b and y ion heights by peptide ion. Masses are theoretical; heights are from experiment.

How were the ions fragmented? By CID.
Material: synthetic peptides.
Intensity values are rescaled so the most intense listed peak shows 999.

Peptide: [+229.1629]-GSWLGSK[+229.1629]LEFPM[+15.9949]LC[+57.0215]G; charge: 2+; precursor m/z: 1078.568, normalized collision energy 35
349.154	10	y3
374.224	30	b2
496.189	20	y4
560.303	70	b3
587.853	40	b7(2+)
593.242	320	y5
644.395	60	b8(2+)
673.387	130	b4
708.916	390	b9(2+)
730.409	50	b5
740.311	160	y6
742.378	20	y11(2+)
782.450	460	b10(2+)
817.441	60	b6
830.977	100	b11(2+)
869.353	20	y7
891.960	30	y13(2+)
904.495	290	b12(2+)
935.476	70	y14(2+)
961.036	539	b13(2+)
982.437	30	y8
1041.052	370	b14(2+)
1174.698	150	b7
1287.782	160	b8
1339.695	30	y9
1416.825	619	b9
1426.727	30	y10
1483.749	110	y11
1563.894	999	b10
1596.833	50	y12
1782.912	10	y13
1807.982	10	b12
1869.944	10	y14

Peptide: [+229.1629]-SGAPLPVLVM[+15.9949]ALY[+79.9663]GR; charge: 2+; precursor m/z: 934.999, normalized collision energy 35
317.202	110	b1
374.224	250	b2
445.261	899	b3
475.170	150	y3
542.314	130	b4
559.277	20	y9(2+)
588.254	130	y4
607.804	30	y10(2+)
655.398	999	b5
659.291	340	y5
664.346	30	y11(2+)
712.872	40	y12(2+)
748.391	20	y13(2+)
752.450	90	b6
776.901	40	y14(2+)
806.327	340	y6
851.519	519	b7
905.395	390	y7
964.603	410	b8
1018.479	290	y8
1063.671	589	b9
1117.547	70	y9
1210.707	170	b10
1214.600	699	y10
1281.744	130	b11
1327.684	110	y11
1394.828	170	b12
1424.737	659	y12
1495.774	50	y13
1552.796	90	y14
1637.858	20	b13
1694.879	60	b14

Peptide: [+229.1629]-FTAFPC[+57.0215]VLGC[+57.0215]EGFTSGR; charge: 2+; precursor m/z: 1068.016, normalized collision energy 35
377.239	110	b1
420.220	10	y4
478.286	190	b2
549.323	360	b3
624.310	160	y6
696.392	500	b4
720.324	20	y13(2+)
753.353	30	y7
793.445	20	b5
913.383	40	y8
953.475	80	b6
970.405	210	y9
1052.544	80	b7
1083.489	130	y10
1165.628	130	b8
1182.557	50	y11
1222.649	30	b9
1342.588	50	y12
1382.680	20	b10
1439.641	999	y13
1511.722	80	b11
1568.744	20	b12
1586.709	190	y14
1657.746	110	y15
1715.812	20	b13
1758.794	120	y16
1960.913	20	b16

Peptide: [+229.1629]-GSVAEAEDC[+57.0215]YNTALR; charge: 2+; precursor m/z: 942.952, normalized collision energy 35
287.192	30	b1
359.240	30	y3
374.224	110	b2
460.288	30	y4
473.292	200	b3
506.729	30	y8(2+)
544.329	180	b4
571.251	30	y9(2+)
574.331	30	y5
673.372	370	b5
737.394	40	y6
744.409	160	b6
873.452	220	b7
897.425	999	y7
988.478	769	b8
1012.452	220	y8
1141.494	140	y9
1148.509	80	b9
1212.531	360	y10
1311.572	70	b10
1341.574	160	y11
1412.611	240	y12
1425.615	80	b11
1511.679	70	y13
1526.663	30	b12
1597.700	50	b13
1598.712	90	y14
1710.784	120	b14

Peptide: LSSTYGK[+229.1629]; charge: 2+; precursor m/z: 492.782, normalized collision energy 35
201.123	40	b2
288.155	10	b3
349.208	20	y4(2+)
376.276	140	y1
389.203	70	b4
392.724	220	y5(2+)
433.297	999	y2
436.240	60	y6(2+)
552.266	280	b5
596.361	420	y3
609.288	30	b6
697.408	100	y4
784.440	100	y5
871.472	10	y6

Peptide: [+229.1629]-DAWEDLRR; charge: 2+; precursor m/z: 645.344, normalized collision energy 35
345.197	519	b1
416.234	63	b2
444.304	379	y3
473.249	480	y7(2+)
558.288	480	b7(2+)
559.331	240	y4
602.314	152	b3
688.374	13	y5
731.356	291	b4
846.383	999	b5
874.453	38	y6
945.490	291	y7
959.467	63	b6
1115.568	771	b7